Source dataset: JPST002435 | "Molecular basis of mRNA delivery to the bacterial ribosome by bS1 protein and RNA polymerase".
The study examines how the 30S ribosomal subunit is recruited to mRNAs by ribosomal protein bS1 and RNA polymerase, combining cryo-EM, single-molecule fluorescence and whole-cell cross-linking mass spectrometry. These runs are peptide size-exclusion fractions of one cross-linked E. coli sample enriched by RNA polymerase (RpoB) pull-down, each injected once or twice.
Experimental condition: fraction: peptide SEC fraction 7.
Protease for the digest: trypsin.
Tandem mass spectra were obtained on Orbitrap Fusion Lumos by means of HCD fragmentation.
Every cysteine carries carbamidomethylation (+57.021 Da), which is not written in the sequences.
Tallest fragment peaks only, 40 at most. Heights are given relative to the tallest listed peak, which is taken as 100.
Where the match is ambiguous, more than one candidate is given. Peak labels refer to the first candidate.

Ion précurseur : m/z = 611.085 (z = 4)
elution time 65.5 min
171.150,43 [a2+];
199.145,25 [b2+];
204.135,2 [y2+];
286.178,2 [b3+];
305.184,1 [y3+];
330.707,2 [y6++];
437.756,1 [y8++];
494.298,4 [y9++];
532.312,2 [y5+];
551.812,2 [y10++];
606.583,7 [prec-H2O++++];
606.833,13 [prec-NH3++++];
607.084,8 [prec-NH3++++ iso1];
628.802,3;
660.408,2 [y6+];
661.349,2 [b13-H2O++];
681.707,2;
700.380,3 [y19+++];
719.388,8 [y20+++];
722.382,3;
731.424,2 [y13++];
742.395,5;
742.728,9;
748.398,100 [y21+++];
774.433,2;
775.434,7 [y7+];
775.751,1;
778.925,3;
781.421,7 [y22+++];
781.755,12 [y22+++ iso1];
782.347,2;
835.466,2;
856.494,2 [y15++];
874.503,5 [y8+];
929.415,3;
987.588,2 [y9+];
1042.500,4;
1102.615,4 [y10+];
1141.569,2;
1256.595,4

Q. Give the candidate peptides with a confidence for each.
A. VVSGGTDNHLFLVDLVDKNLTGK (prob. 0.99)